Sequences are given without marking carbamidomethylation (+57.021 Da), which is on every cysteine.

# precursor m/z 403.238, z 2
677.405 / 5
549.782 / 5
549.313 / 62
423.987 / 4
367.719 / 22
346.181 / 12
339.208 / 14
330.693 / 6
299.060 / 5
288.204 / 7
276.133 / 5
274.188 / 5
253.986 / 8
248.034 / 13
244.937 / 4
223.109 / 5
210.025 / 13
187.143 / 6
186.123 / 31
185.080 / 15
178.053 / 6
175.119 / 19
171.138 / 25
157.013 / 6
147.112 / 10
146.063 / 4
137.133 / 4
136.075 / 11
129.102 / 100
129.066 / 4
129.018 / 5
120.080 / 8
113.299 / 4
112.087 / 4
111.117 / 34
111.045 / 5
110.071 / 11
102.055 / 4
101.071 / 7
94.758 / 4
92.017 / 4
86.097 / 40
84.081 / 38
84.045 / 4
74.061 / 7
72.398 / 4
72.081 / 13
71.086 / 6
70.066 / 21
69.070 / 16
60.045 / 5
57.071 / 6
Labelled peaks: 175.119 = y1 +R; 274.188 = y2 +V; 549.313 = y4 +FQ; 677.405 = y5 +K; 339.208 = y5(2+); 367.719 = y6(2+) +G; 129.066 = b2 +AG; 330.693 = y5-NH3(2+); 101.071 = a2; 72.081 = immonium V; 84.045 = immonium Q-NH3; 84.081 = immonium K-NH3; 112.087 = immonium R-NH3; 120.080 = immonium F
Candidate peptides:
#1 AGKFQVR [95%]
Calculated monoisotopic mass: 804.4606 Da | Share of listed intensity explained: 31% | Protein: Carmine, isoform A (cm, O76928) | Position in protein: 408-414 | Protein's organism: Drosophila melanogaster | Precursor neutral mass: 804.461 Da | Order not fixed by the main ion series: F4-Q5

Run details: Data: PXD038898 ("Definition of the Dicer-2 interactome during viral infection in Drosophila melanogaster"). Species: Drosophila melanogaster. Experimental condition: material: whole adult flies; extract: anti-GFP immunoprecipitate. Protease for the digest: trypsin. Spectra were acquired on Q Exactive.